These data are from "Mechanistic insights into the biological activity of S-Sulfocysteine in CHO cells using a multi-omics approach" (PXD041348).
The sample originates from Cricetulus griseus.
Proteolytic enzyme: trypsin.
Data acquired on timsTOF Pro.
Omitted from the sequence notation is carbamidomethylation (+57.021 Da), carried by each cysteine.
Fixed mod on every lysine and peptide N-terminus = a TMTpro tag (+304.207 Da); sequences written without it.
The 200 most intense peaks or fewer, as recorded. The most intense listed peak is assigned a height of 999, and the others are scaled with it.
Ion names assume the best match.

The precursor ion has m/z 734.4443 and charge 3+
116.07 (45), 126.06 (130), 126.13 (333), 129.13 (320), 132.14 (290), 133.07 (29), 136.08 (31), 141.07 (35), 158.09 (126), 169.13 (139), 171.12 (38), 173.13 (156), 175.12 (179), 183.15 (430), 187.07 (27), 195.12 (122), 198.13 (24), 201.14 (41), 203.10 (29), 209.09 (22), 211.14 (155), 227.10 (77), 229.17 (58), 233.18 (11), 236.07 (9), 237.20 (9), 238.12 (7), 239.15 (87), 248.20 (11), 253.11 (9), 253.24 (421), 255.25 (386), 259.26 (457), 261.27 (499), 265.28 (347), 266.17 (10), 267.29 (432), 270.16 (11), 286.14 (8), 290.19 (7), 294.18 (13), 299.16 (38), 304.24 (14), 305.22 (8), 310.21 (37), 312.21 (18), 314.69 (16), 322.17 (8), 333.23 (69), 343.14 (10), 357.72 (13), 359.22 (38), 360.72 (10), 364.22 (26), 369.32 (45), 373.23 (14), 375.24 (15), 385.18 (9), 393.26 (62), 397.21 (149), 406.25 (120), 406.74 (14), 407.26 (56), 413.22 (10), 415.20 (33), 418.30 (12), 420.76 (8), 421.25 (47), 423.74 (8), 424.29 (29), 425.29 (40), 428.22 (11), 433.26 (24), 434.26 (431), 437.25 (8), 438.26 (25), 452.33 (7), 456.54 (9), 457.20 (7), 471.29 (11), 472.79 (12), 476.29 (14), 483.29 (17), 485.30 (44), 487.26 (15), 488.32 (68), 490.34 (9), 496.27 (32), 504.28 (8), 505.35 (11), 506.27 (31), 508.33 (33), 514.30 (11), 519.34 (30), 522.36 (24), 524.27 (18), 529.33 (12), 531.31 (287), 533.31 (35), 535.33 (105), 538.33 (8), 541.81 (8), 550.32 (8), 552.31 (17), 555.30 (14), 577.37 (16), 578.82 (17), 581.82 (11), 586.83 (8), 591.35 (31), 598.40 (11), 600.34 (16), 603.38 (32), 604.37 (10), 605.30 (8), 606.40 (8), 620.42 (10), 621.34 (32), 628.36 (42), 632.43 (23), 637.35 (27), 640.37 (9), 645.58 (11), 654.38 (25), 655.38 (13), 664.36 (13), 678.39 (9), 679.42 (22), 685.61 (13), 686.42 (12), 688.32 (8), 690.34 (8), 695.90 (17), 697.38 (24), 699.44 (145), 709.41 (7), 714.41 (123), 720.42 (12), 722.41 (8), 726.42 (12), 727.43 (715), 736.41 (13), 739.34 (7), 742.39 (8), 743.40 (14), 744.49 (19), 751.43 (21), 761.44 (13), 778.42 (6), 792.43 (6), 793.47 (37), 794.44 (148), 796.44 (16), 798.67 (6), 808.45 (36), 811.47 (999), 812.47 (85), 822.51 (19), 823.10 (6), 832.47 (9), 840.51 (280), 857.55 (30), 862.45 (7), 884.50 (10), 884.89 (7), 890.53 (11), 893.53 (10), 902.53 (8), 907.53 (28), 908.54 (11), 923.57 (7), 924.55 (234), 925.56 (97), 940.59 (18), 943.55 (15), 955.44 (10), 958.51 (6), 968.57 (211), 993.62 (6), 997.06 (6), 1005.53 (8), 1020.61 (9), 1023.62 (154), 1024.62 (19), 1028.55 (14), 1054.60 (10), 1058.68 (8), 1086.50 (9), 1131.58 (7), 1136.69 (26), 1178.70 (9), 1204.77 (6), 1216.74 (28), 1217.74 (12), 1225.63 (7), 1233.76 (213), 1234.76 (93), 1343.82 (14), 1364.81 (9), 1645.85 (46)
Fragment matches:
175.12  y1 +R
375.24  y3 +SI
488.32  y4 +L
714.41  y6 +PE
357.72  y6 2+
811.47  y7 +P
924.55  y8 +L
1023.62  y9 +V
1136.69  y10 +L
1233.76  y11 +P
434.26  b1 +E
531.31  b2 +P
628.36  b3 +P
727.43  b4 +V
840.51  b5 +L
968.57  b6 +Q
1178.70  b8 +PL
158.09  y1-NH3
471.29  y4-NH3
600.34  y5-NH3
697.38  y6-NH3
793.47  y7-H2O
794.44  y7-NH3
907.53  y8-NH3
1216.74  y11-NH3
1343.82  y12-H2O
709.41  b4-H2O
822.51  b5-H2O
699.44  a4
183.15  int PL-CO
209.09  int PE-H2O
211.14  int PL
227.10  int PE
294.18  int PPV
310.21  int PVL
407.26  int PPVL
524.27  int PPELS
637.35  int PPELSI
126.13  reporter ion
129.13  reporter ion
132.14  reporter ion
812.47  y7 M+1
908.54  y8-NH3 M+1
925.56  y8 M+1
1024.62  y9 M+1
1217.74  y11-NH3 M+1
1234.76  y11 M+1
Call: EPPVLQPLVLPPELSIR (prob. 99%)
Mods: only the fixed ones | Formula: C97[13C]7H174N22[15N]2O27 | Backbone bonds with an ion: 14 of 16 | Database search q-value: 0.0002 | Observed mass: 2200.311 Da